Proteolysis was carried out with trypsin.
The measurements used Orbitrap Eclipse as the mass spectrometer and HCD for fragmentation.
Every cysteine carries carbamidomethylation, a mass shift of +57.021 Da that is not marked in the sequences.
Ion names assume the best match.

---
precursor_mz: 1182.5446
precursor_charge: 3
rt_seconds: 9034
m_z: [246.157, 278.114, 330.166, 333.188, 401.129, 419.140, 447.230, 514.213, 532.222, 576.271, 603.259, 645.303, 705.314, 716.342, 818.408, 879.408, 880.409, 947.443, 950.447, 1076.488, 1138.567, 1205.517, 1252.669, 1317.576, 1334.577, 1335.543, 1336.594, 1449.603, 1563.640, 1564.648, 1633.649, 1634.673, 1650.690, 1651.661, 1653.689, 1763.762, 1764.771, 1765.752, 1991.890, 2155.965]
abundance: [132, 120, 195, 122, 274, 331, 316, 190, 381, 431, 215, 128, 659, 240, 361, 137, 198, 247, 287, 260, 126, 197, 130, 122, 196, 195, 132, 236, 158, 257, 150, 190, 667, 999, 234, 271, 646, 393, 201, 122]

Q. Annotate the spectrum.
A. 246.157 = y2 +AR, 333.188 = y3 +S, 447.230 = y4 +N, 576.271 = y5 +E, 705.314 = y6 +E, 818.408 = y7 +I, 947.443 = y8 +E, 1076.488 = y9 +E, 1205.517 = y10 +E, 603.259 = y10++, 1334.577 = y11 +E, 1449.603 = y12 +D, 1563.640 = y13 +N, 1650.690 = y14 +S, 1763.762 = y15 +I, 419.140 = b4, 532.222 = b5 +I, 645.303 = b6 +I, 716.342 = b7 +A, 879.408 = b8 +Y, 950.447 = b9 +A, 1633.649 = y14-NH3, 401.129 = b4-H2O, 514.213 = b5-H2O, 278.114 = int YN, 330.166 = int SEI, 1564.648 = y13 M+1

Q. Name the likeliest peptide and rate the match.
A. SDSEIIAYALDTLYNIISNDEEEEIEENSAR
Estimated confidence: 0.99

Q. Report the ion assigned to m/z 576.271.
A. That's y5 at m/z 576.271, in other words the last 5 residues (ENSAR), charge 1+.

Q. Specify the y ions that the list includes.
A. y2, y3, y4, y5, y6, y7, y8, y9, y10, y11, y12, y13, y14 and y15.

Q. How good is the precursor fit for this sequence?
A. A theoretical m/z of 1182.5478 puts the error at -2.7 ppm.